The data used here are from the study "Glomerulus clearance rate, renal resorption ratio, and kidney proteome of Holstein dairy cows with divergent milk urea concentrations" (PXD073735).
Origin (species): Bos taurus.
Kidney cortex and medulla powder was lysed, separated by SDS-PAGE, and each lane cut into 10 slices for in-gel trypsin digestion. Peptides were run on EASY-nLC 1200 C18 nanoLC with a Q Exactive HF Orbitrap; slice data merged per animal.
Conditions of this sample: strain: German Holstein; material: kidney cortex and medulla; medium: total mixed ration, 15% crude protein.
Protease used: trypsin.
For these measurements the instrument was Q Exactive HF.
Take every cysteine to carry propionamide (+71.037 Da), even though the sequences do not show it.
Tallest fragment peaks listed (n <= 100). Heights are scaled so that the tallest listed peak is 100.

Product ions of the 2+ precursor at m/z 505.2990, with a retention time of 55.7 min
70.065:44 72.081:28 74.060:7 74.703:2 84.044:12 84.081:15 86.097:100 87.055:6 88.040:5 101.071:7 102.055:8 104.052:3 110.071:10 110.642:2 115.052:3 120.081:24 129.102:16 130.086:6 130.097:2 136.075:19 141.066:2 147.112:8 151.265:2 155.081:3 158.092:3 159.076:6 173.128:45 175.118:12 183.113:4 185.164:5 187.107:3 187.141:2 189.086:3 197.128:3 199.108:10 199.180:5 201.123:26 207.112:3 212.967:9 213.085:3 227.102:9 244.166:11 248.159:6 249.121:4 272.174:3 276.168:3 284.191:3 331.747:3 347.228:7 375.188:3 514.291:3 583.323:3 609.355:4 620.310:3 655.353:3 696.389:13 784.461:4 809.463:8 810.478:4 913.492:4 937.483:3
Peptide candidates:
- SLISYVVTK [99%]
Chemical formula: C47H80N10O14
Calculated monoisotopic mass: 1008.5855 Da
Organism: Bos taurus
Measured neutral mass: 1008.583 Da
Interpreted peaks:
147.112 → y1
248.159 → y2
347.228 → y3
609.355 → y5
696.389 → y6
809.463 → y7
201.123 → b2
129.102 → y1-H2O
130.086 → y1-NH3
183.113 → b2-H2O
173.128 → a2
72.081 → imm(V)
74.060 → imm(T)
84.081 → imm(K-NH3)
86.097 → imm(L/I)
136.075 → imm(Y)